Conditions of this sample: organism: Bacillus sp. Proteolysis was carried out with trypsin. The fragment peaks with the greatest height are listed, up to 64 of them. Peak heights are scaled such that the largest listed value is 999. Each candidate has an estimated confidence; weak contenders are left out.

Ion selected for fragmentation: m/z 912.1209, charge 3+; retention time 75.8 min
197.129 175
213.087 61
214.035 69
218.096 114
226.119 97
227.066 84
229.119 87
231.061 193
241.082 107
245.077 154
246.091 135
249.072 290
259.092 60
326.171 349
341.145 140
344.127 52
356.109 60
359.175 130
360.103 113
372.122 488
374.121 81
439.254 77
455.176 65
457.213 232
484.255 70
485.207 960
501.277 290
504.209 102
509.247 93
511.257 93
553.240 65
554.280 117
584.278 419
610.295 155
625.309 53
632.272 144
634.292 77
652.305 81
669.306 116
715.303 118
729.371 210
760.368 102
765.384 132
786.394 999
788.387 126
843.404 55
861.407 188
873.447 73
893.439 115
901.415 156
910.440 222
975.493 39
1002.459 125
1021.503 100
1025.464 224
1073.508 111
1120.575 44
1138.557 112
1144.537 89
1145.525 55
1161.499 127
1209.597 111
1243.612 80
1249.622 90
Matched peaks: y4 = 509.247, y5 = 610.295, y8 = 910.440, y9 = 1025.464, y10 = 1138.557, y11 = 1209.597, b5 = 553.240, b6 = 652.305, b7 = 765.384, b8 = 893.439, b9 = 1021.503, b9^2 = 511.257, b10 = 1120.575, b11 = 1249.622, b11^2 = 625.309, b6-18 = 634.292
Potential peptides:
- DAQHTVLQQVEYLALDNSVTGYNR 99%
Error: +1.8 ppm
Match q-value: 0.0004
Neutral mass: 2733.341 Da